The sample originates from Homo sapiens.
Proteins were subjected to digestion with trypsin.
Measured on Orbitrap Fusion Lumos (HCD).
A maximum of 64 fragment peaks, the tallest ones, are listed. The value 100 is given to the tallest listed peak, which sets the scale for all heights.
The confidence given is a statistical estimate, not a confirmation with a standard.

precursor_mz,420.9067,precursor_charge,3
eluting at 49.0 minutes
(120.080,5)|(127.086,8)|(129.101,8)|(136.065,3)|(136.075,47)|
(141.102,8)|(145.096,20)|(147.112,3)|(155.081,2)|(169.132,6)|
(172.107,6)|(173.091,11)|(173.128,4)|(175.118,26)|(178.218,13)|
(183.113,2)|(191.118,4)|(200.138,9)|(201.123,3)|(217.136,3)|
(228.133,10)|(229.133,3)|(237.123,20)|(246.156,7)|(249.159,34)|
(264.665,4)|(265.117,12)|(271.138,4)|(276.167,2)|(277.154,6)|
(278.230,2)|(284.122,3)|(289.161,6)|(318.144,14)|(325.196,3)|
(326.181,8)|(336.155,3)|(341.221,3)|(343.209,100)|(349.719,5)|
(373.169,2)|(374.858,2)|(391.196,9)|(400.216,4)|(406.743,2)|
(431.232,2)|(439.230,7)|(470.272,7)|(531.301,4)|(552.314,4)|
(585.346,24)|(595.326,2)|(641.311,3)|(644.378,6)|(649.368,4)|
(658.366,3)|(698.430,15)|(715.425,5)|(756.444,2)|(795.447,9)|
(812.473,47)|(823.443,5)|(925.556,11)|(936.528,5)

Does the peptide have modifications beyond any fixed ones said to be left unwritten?
Yes, the peptide carries a diglycine remnant of ubiquitin on K7.

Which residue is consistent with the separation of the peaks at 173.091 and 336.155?
Measured gap 163.064 versus residue mass 163.063: a match to tyrosine (Y).

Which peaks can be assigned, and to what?
y1 +R at 175.118 | y2 +A at 246.156 | y3 +P at 343.209 | y3^2+ at 172.107 | y4 +K(+114.04) at 585.346 | y5 +L at 698.430 | y5^2+ at 349.719 | y6 +N at 812.473 | y6^2+ at 406.743 | y7 +I at 925.556 | b2 +AT at 173.091 | b3 +Y at 336.155 | y3-18 at 325.196 | y3-17 at 326.181 | y6-17 at 795.447 | b2-18 at 155.081 | b3-18 at 318.144 | b4-18 at 431.232 | a2 at 145.096 | internal IN-28 at 200.138 | internal IN at 228.133 | internal TY-28 at 237.123 | internal YI-28 at 249.159 | internal TY at 265.117 | internal YI at 277.154 | internal YIN at 391.196 | internal NLK(+114.04) at 470.272 | Imm-Y at 136.075

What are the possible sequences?
ATYINLK(+114.04)PAR
Certainty: firm, 99%

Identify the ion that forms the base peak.
m/z 343.209 is assigned as y3, that is, the last 3 residues (PAR), charge 1+.

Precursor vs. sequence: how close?
Theory gives m/z 420.9068; the error is then -0.3 ppm.

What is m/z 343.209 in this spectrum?
The peak at m/z 343.209 is y3: the last 3 residues (PAR), charge 1+.